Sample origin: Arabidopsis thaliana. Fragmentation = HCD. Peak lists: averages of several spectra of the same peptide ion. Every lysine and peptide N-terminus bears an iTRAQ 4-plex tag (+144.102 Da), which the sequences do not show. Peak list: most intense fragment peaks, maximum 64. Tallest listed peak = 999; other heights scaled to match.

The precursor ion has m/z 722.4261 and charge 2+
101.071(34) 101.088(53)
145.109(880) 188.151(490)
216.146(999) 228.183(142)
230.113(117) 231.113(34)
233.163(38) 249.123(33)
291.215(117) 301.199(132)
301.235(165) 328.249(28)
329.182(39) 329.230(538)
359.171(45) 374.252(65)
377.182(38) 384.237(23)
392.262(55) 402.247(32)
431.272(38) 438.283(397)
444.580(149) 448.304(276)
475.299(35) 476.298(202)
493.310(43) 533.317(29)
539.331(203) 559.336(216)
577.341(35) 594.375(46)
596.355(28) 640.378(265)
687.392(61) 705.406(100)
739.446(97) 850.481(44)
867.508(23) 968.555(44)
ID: ALFTQVTTKF - almost certain, 99%
Monoisotopic mass: 1442.8377 Da
Intensity explained: 85%
Backbone bonds with an ion: 8 of 9
Organism: Arabidopsis thaliana
Residues the ladder does not order: K9-F10
Fragment matches: Imm-Q 101.071, intact tag 145.109, a_1 188.151, b_1 216.146, int(TQ) 230.113, int(FT-H2O) 231.113, int(FT) 249.123, a_2 301.235, int(TQV) 329.182, b_2 329.230, int(FTQ-H2O) 359.171, int(TK) 374.252, int(FTQ) 377.182, y_2 438.283, a_3 448.304, int(TTK) 475.299, b_3 476.298, y_3 539.331, b_4-H2O 559.336, b_4 577.341, y_4 640.378, b_5-H2O 687.392, b_5 705.406, y_5 739.446, y_6-NH3 850.481, y_6 867.508, y_7 968.555